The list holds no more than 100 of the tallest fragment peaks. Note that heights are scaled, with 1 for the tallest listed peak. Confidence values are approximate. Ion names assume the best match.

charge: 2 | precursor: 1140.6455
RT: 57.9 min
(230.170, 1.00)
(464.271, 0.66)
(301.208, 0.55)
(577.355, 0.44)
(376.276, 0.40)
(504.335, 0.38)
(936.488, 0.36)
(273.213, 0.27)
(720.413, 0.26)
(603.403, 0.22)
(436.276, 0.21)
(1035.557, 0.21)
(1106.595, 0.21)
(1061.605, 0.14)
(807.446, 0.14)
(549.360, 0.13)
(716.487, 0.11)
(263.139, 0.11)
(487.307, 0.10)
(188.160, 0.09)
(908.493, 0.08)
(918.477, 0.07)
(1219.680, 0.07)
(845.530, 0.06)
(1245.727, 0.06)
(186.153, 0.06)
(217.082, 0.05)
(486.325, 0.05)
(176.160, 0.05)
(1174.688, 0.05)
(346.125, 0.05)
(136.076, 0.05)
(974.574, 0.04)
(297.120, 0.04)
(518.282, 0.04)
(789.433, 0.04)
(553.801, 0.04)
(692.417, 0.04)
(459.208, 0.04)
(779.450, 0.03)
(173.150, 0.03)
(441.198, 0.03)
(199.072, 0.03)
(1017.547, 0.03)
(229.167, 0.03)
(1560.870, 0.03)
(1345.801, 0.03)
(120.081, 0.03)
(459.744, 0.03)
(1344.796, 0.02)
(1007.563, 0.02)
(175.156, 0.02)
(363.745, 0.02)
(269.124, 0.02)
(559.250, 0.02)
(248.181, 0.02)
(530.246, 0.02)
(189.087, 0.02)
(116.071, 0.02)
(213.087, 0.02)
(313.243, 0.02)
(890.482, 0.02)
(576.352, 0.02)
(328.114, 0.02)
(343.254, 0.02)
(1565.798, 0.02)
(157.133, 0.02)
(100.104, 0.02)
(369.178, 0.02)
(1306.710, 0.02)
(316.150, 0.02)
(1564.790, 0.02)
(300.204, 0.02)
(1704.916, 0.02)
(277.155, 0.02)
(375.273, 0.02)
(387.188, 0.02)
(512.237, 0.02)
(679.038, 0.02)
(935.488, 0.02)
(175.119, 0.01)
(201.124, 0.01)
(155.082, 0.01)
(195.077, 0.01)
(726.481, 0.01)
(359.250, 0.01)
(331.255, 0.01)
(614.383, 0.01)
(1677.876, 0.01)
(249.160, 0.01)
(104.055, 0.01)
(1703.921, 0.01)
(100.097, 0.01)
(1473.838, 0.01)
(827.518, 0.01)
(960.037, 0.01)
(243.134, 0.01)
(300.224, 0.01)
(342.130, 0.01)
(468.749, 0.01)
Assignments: 376.276 -> y1, 504.335 -> y2, 603.403 -> y3, 716.487 -> y4, 845.530 -> y5, 974.574 -> y6, 1061.605 -> y7, 1174.688 -> y8, 1245.727 -> y9, 1344.796 -> y10, 1473.838 -> y11, 1560.870 -> y12, 1703.921 -> y13, 301.208 -> b1, 464.271 -> b2, 577.355 -> b3, 720.413 -> b4, 807.446 -> b5, 936.488 -> b6, 1035.557 -> b7, 1106.595 -> b8, 1219.680 -> b9, 1306.710 -> b10, 1564.790 -> b12, 1677.876 -> b13, 359.250 -> y1-NH3, 486.325 -> y2-H2O, 487.307 -> y2-NH3, 827.518 -> y5-H2O, 789.433 -> b5-H2O, 918.477 -> b6-H2O, 1017.547 -> b7-H2O, 273.213 -> a1, 436.276 -> a2, 549.360 -> a3, 692.417 -> a4, 779.450 -> a5, 908.493 -> a6, 1007.563 -> a7, 189.087 -> int(SE-CO), 199.072 -> int(SE-H2O), 201.124 -> int(IS), 217.082 -> int(SE), 243.134 -> int(EL), 249.160 -> int(YL-CO), 277.155 -> int(YL), 316.150 -> int(SEV), 328.114 -> int(SEE-H2O), 346.125 -> int(SEE), 387.188 -> int(SEVA), 459.208 -> int(E[Methyl]SEV), 136.076 -> imm Y, 230.170 -> tag ion, 1345.801 -> y10 isotope, 1565.798 -> b12 isotope, 1704.916 -> y13 isotope
First choice: [TMT6plex]-AYLE[Methyl]SEVAISEELVQK[TMT6plex] 90%
Molecular formula: C97[13C]8H172N20[15N]2O33
Precursor error: +4.3 ppm
Taxon: Mus musculus
Residues whose order the peaks leave open: none

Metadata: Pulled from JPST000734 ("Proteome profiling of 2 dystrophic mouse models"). The material is from Mus musculus. Recorded for this sample: strain: C57BL/6 background; material: tibialis anterior muscle; health: mixed: healthy and Duchenne muscular dystrophy models; time: 16 weeks of age; multiplexed genotypes: wild type, mdx, mdx52 (3 mice each); fraction: IEF fraction 36. Proteins were proteolysed with trypsin. Acquisition details: instrument Q Exactive, fragmentation HCD.